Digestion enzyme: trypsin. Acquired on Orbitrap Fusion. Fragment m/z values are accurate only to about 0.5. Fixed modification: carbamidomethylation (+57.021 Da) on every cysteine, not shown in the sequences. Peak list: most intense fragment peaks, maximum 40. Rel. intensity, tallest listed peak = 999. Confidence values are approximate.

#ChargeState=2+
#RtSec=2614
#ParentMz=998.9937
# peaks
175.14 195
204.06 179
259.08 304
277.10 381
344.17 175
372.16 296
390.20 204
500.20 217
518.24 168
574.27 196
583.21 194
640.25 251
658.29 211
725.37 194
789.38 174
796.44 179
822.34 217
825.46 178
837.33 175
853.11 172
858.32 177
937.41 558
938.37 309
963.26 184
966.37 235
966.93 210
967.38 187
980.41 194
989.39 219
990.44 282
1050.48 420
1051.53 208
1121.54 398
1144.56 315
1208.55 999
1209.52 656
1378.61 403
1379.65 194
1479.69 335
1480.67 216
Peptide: EM[Oxidation]IQTGISAIDTM[Oxidation]NSVVR
Probability correct: 0.99
PTMs: oxidation on M2 and oxidation on M13
Precursor error: +6.2 ppm
Matched intensity: 68%
Cleavages seen: 11 of 17
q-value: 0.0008
Observed mass: 1995.973 Da
Residues the ladder does not order: E1-M2, G6-I7, T12-M13, N14-V17
Ion assignments:
m/z 175.14: y1
m/z 259.08: b2-H2O
m/z 277.10: b2
m/z 372.16: b3-H2O
m/z 390.20: b3
m/z 500.20: b4-H2O
m/z 518.24: b4
m/z 574.27: y5
m/z 658.29: b6-H2O
m/z 789.38: b7
m/z 822.34: y7
m/z 858.32: b8-H2O
m/z 937.41: y8
m/z 938.37: y8 isotope
m/z 1050.48: y9
m/z 1051.53: y9 isotope
m/z 1121.54: y10
m/z 1208.55: y11
m/z 1209.52: y11 isotope
m/z 1378.61: y13
m/z 1379.65: y13 isotope
m/z 1479.69: y14
m/z 1480.67: y14 isotope